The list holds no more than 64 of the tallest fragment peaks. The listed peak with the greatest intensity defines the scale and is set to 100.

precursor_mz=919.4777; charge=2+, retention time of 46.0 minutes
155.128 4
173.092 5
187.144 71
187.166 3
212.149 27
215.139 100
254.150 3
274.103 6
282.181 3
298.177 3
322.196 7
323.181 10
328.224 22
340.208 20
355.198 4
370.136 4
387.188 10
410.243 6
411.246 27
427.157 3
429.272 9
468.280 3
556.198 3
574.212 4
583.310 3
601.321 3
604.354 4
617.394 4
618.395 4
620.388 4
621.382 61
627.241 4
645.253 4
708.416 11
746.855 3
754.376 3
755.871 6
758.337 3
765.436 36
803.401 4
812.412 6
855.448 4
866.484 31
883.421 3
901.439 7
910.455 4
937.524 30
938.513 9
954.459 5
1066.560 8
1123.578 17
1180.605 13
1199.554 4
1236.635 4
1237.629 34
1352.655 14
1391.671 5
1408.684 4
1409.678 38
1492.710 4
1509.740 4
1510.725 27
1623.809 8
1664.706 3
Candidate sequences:
* TLLTGDGGGEATGSPLAQGK(+8.01) - 0.99
Mods: a heavy SILAC label on K20
Formula: C70[13C]6H128N20[15N]2O30
Calculated monoisotopic mass: 1836.9309 Da
Precursor error: +5.4 ppm
Cleavages seen: 17 of 19
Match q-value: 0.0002
Protein: Myosin phosphatase Rho-interacting protein (MPRIP, Q6WCQ1)
Protein's organism: Homo sapiens
Annotation:
155.128,y_1
212.149,y_2
340.208,y_3
411.246,y_4
621.382,y_6
708.416,y_7
765.436,y_8
866.484,y_9
937.524,y_10
1066.560,y_11
1123.578,y_12
1180.605,y_13
1237.629,y_14
1352.655,y_15
1409.678,y_16
1510.725,y_17
755.871,y_17^2+
1623.809,y_18
812.412,y_18^2+
215.139,b_2
328.224,b_3
429.272,b_4
601.321,b_6
322.196,y_3-H2O
323.181,y_3-NH3
604.354,y_6-NH3
1391.671,y_16-H2O
1492.710,y_17-H2O
746.855,y_17-H2O^2+
803.401,y_18-H2O^2+
468.280,b_5-H2O
583.310,b_6-H2O
754.376,b_9-H2O
883.421,b_10-H2O
954.459,b_11-H2O
1199.554,b_14-H2O
187.144,a_2
173.092,int AT
274.103,int TGD
282.181,int PLA
298.177,int SPL
355.198,int GSPL
387.188,int LTGD
410.243,int PLAQ

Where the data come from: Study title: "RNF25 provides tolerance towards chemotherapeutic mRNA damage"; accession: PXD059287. Material from Homo sapiens was analysed. Conditions of this sample: strain: HAP1; material: cells; dose: 5 µM; time: 4 hours; extract: diGly (ubiquitin remnant) peptide enrichment. Digestion enzyme: trypsin. The instrument was Q Exactive Plus, and the fragmentation method was HCD.